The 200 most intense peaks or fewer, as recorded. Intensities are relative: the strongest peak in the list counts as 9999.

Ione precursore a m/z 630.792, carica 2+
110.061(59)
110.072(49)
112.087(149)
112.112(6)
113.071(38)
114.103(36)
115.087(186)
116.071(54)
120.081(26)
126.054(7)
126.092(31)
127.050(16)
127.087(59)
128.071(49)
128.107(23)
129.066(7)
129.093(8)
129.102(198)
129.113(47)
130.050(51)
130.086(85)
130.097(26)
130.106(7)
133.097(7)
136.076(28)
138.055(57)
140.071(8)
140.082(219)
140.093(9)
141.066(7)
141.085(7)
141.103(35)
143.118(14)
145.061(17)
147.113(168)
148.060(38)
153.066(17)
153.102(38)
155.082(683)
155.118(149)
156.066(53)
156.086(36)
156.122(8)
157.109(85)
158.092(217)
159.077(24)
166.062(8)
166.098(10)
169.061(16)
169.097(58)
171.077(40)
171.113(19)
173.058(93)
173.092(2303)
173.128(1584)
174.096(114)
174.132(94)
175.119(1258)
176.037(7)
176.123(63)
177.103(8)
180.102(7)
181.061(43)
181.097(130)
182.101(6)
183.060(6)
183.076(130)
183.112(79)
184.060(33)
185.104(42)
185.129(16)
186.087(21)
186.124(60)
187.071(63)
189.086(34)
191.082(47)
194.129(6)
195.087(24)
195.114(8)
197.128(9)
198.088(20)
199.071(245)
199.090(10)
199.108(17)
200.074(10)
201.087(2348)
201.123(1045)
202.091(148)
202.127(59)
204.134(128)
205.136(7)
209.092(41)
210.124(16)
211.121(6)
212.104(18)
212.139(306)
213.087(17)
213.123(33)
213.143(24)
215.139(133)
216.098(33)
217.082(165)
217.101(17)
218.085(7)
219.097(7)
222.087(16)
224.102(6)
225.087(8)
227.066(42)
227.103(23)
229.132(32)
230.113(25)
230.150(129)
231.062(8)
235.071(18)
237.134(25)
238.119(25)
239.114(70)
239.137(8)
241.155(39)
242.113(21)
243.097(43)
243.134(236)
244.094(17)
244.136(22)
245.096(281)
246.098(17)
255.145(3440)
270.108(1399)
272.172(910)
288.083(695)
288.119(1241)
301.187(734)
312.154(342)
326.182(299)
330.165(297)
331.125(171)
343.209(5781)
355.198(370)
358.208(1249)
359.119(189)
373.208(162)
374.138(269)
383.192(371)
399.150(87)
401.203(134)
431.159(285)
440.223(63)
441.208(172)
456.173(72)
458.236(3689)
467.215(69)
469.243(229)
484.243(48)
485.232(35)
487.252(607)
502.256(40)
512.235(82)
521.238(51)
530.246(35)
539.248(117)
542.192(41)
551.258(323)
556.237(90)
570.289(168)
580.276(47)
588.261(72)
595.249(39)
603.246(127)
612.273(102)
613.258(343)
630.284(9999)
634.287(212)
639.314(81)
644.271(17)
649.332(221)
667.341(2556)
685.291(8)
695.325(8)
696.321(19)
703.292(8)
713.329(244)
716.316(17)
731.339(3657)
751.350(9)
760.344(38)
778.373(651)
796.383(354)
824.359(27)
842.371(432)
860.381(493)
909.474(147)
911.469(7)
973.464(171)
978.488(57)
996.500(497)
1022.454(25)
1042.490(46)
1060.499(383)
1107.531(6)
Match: AESLEPM(ox)EGPGK
ID confidence: 0.99
Formula: C52H85N13O21S
Backbone bonds with an ion: 10 of 11
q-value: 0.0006
Precursor neutral mass: 1259.569 Da
Assigned peaks: y1 +K 147.113; y2 +G 204.134; y3 +P 301.187; y4 +G 358.208; y5 +E 487.252; y6 +M(ox) 634.287; y7 +P 731.339; y8 +E 860.381; y9 +L 973.464; y10 +S 1060.499; b2 +AE 201.087; b3 +S 288.119; b4 +L 401.203; b5 +E 530.246; y1-H2O 129.102; y1-NH3 130.086; y2-H2O 186.124; y5-H2O 469.243; y6-CH4SO 570.289; y7-CH4SO 667.341; y7-H2O 713.329; y8-CH4SO 796.383; y8-H2O 842.371; y10-CH4SO 996.500; y10-H2O 1042.490; b2-H2O 183.076; b3-H2O 270.108; b4-H2O 383.192; b5-H2O 512.235; a2 173.092; a4 373.208; internal GPG 212.104; internal ESL-H2O 312.154; internal ESL 330.165; internal EPM(ox) 374.138; internal PM(ox)EG 431.159; a2 13C 174.096; b2 13C 202.091; y2 13C 205.136

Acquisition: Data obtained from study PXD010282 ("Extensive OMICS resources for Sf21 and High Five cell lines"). Organisms in this study: Spodoptera frugiperda and Trichoplusia ni. Conditions of this sample: strain: Sf21; material: cells; extract: tryptic peptides, high pH reversed-phase prefractionated; method: MaxQuant Andromeda peak list, HCD FTMS. Peptides were generated by digestion with trypsin. Charge deconvolution was applied to those fragments whose charge was readable.